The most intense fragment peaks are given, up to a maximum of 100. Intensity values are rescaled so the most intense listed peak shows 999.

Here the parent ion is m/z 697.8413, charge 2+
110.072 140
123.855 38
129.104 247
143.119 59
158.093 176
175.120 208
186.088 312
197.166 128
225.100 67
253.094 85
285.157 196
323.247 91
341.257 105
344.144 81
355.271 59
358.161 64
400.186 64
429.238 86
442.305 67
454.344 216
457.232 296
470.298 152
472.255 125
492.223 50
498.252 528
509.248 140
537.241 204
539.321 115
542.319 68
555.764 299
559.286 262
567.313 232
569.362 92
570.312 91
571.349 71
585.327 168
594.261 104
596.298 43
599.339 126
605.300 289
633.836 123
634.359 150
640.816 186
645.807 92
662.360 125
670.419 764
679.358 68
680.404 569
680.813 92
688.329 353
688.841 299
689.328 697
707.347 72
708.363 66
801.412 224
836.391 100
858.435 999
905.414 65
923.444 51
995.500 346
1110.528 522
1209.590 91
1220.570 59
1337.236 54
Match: NAVDHGIESPAER (high, 99%)
PTMs: none
Monoisotopic mass: 1393.6586 Da
Precursor error: +6.8 ppm
Explained intensity: 60%
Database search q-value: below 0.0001
Taxon: Acididesulfobacillus acetoxydans
Neutral mass: 1393.668 Da
Ion assignments: 110.07: imm H, 158.09: a2, 175.12: y1, 186.09: b2, 225.10: internal DH-CO, 253.09: internal DH, 285.16: b3, 400.19: b4, 472.26: y4, 498.25: y9 2+, 509.25: a5, 537.24: b5, 555.76: y10 2+, 559.29: y5, 594.26: b6, 596.30: y11-H2O 2+, 605.30: y11 2+, 640.82: y12 2+, 679.36: a7, 688.33: y6, 688.84: p-H2O 2+, 689.33: p-NH3 2+, 707.35: b7, 801.41: y7, 836.39: b8, 858.44: y8, 905.41: b9-H2O, 995.50: y9, 1110.53: y10, 1209.59: y11, 1220.57: b12

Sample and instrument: The sample comes from Acididesulfobacillus acetoxydans. The protease used was trypsin. Mass spectrometer: Orbitrap Exploris 480. Fragmentation method: HCD.